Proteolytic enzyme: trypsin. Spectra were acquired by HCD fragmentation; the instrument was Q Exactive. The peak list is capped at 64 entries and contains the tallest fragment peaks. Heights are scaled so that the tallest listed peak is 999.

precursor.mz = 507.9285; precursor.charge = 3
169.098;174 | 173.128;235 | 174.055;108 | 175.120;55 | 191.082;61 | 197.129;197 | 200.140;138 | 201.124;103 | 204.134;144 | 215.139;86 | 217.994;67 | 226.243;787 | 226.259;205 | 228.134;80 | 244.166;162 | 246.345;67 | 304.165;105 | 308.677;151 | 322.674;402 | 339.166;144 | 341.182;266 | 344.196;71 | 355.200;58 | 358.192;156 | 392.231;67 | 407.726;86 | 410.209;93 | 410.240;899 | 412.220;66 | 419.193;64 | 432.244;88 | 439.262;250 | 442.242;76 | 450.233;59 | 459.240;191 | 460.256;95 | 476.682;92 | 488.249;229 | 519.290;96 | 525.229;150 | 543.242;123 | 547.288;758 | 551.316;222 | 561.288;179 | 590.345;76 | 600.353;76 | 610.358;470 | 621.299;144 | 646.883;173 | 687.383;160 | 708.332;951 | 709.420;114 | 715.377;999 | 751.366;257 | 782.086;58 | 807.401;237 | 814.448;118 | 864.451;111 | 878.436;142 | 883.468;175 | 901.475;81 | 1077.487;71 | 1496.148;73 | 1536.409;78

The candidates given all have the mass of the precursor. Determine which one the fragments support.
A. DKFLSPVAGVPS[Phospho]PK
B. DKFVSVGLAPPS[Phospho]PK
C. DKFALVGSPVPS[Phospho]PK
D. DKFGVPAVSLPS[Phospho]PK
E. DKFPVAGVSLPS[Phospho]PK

Candidate D.

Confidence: very high, 99%
Peak labels:
- 169.098: int PA
- 173.128: int SL-28
- 197.129: int VP
- 201.124: int SL
- 244.166: y(2)
- 304.165: int FGV
- 322.674: b(6)^2
- 355.200: int PAVS
- 358.192: b(7)^2
- 407.726: b(8)^2
- 410.240: y(4)-98
- 439.262: y(9)-98^2
- 488.249: y(9)^2
- 519.290: a(5)
- 547.288: b(5)
- 610.358: y(6)-98
- 621.299: y(5)
- 687.383: a(7)
- 708.332: y(6)
- 709.420: y(7)-98
- 715.377: b(7)
- 807.401: y(7)
- 814.448: b(8)
- 878.436: y(8)
- 883.468: b(9)-18
- 901.475: b(9)